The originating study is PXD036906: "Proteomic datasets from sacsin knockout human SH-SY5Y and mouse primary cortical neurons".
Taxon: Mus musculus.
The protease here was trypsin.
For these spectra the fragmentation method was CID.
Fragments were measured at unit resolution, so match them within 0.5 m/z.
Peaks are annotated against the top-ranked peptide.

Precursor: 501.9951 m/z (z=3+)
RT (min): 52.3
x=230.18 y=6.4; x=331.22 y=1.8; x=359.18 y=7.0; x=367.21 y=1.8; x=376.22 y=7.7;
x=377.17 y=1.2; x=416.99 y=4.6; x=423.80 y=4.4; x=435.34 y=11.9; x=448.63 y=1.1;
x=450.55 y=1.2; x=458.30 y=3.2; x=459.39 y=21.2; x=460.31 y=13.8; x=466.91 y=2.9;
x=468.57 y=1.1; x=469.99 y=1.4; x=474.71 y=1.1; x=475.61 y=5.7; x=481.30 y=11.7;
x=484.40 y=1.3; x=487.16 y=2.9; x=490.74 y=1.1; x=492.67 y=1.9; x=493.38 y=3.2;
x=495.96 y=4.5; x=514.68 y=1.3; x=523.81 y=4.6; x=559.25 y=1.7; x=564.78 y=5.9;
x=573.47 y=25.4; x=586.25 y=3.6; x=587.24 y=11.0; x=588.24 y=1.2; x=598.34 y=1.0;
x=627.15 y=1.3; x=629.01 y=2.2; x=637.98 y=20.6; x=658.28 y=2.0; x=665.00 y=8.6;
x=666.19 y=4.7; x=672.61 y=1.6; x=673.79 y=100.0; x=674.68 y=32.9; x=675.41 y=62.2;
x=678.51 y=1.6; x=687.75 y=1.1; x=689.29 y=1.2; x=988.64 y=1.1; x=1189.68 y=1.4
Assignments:
376.22: y1+ +K[+229.1629]
423.80: y3++ +LK[+229.1629]
459.39: y4++ +A
523.81: y5++ +E
573.47: y6++ +V
359.18: b1+ +[+229.1629]-E
458.30: b2+ +V
587.24: b3+ +E
658.28: b4+ +A
495.96: precursor-H2O+++
377.17: y1+ 13C
588.24: b3+ 13C
Matches:
* [+229.1629]-EVEALK[+229.1629]K[+229.1629] (98%)
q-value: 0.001
Source protein: BCL2/adenovirus E1B 19 kDa protein-interacting protein 3-like (Bnip3l, Q9Z2F7)
Measured neutral mass: 1502.963 Da
Residues whose order the peaks leave open: L5-K6